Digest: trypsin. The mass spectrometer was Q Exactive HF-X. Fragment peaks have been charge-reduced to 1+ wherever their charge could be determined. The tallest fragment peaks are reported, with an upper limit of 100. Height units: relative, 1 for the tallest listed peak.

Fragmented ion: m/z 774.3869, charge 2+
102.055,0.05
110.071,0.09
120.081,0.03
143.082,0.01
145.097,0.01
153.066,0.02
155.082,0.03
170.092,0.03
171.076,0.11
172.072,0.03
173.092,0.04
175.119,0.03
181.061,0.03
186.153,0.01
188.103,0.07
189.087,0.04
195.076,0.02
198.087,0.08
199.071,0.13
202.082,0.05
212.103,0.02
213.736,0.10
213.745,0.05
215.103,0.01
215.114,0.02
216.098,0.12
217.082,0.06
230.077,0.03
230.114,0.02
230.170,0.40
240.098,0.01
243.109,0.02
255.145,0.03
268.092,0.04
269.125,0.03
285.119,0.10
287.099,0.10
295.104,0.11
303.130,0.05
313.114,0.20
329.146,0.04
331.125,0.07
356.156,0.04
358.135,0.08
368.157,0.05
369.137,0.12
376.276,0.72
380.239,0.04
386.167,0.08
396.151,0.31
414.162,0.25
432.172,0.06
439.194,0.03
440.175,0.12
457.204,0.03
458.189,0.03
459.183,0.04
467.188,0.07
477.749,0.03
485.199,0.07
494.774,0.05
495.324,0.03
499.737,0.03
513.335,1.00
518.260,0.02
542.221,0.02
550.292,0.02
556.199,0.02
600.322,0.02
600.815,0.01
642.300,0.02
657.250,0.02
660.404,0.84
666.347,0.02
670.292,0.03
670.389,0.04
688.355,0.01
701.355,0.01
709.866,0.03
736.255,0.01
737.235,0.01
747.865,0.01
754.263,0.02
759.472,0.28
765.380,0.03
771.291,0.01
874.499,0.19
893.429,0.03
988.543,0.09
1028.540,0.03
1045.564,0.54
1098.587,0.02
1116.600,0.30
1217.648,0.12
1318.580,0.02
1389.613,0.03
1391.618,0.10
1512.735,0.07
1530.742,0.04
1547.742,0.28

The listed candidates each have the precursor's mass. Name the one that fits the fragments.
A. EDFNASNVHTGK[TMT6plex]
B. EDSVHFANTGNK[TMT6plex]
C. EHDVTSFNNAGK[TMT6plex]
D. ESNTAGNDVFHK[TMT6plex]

ESNTAGNDVFHK[TMT6plex] (D).

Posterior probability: 0.99
Annotation: y1 (376.276) | y2 (513.335) | y3 (660.404) | y4 (759.472) | y5 (874.499) | y6 (988.543) | y6++ (494.774) | y7 (1045.564) | y8 (1116.600) | y9 (1217.648) | y10++ (666.347) | y11++ (709.866) | b2 (217.082) | b3 (331.125) | b4 (432.172) | y2-H2O (495.324) | y7-NH3 (1028.540) | y8-H2O (1098.587) | y8-NH3++ (550.292) | y9-H2O++ (600.322) | y9-NH3++ (600.815) | y11-NH3++ (701.355) | b2-H2O (199.071) | b3-H2O (313.114) | b4-H2O (414.162) | b5-H2O (485.199) | b6-H2O (542.221) | b7-NH3 (657.250) | b8-H2O (771.291) | a1 (102.055) | a2 (189.087) | a3 (303.130) | precursor-H2O++ (765.380) | internal TA-CO (145.097) | internal TA-H2O (155.082) | internal GN (172.072) | internal TA (173.092) | internal NT-CO (188.103) | internal NT-H2O (198.087) | internal SN (202.082) | internal TAG-H2O (212.103) | internal DV (215.103) | internal NT (216.098) | internal ND (230.077) | internal TAG (230.114) | internal AGN (243.109) | internal GND (287.099) | internal NDV (329.146) | internal AGND (358.135) | internal GNDV (386.167) | immonium H (110.071) | immonium F (120.081) | cleaved tag (230.170)